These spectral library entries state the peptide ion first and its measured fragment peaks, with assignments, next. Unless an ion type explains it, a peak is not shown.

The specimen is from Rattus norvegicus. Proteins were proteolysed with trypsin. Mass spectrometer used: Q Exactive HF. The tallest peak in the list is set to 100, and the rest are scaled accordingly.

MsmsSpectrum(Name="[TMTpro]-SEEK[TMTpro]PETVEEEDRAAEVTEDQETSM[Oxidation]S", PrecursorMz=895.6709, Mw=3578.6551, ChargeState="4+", x=np.array([3327.579,3309.570,3240.551,3222.540,3212.560,3139.502,3121.487,3111.508,3010.459,2992.448,2982.465,2882.401,2864.392,2767.373,2749.364,2739.379,2638.331,2620.322,2537.284,2519.273,2509.288,2438.216,2421.195,2410.221,2309.174,2281.177,2238.137,2221.115,2167.101,2010.998,1895.973,1766.930,1637.887,1508.845,1409.776,1391.765,1308.728,1082.633,650.331,521.289,441.165,373.134,346.124,340.117,322.106,305.214,276.119,258.108,253.085,244.092,235.074,231.097,189.087,143.081]), RelativeIntensity=np.array([1.82,6.56,9.92,15.70,3.00,49.54,10.39,8.69,49.80,6.56,16.35,100.00,9.20,39.77,8.82,7.28,33.84,14.56,51.12,2.11,5.00,65.72,1.86,6.23,13.94,2.70,3.21,2.20,5.30,8.33,3.75,3.91,5.91,6.26,5.13,2.01,5.83,15.71,3.03,1.53,3.66,2.09,1.75,8.36,4.32,1.82,3.00,5.07,16.36,3.09,12.68,2.05,7.15,1.99]), annotation=["b24+","b24-H2O+","b23+","b23-H2O+","a23+","b22+","b22-H2O+","a22+","b21+","b21-H2O+","a21+","b20+","b20-H2O+","b19+","b19-H2O+","a19+","b18+","b18-H2O+","b17+","b17-H2O+","a17+","b16+","b16-NH3+","a16+","b15+","a15+","b14+","b14-NH3+","b13+","b12+","b11+","b10+","b9+","b8+","b7+","b7-H2O+","b6+","b4+","b3+","b2+","y4+","internal EDQ","internal TED","y3+","y3-H2O+","tag ion","y3-CH4SO+","internal QE","y2+","internal DQ","y2-H2O+","internal ET","y2-CH4SO+","internal AA"])
How sure: 99%

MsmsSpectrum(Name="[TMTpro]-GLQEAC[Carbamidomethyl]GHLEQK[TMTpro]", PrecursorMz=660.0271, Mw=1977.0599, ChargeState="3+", x=np.array([1978.064,1527.754,1399.694,1270.653,1246.655,1242.659,1175.615,1157.569,1129.573,1020.509,1015.585,963.489,958.564,935.494,821.505,803.456,775.463,732.421,708.421,704.428,690.411,603.379,579.378,562.351,475.320,451.320,362.237,305.214,110.071]), RelativeIntensity=np.array([47.42,6.28,19.88,13.27,8.00,7.62,7.95,41.97,57.46,54.70,9.00,23.98,13.24,7.32,36.44,25.19,3.63,35.44,47.08,4.58,10.07,20.18,23.31,8.05,12.60,32.10,6.91,21.11,100.00]), annotation=["precursor+","b11+","b10+","b9+","y8+","a9+","y7+","b8+","a8+","b7+","y6+","b6+","y5+","a6+","y4+","b5+","a5+","b4+","y3+","a4+","y3-H2O+","b3+","y2+","y2-NH3+","b2+","y1+","b1+","tag ion","imm(H)"])
How sure: 99%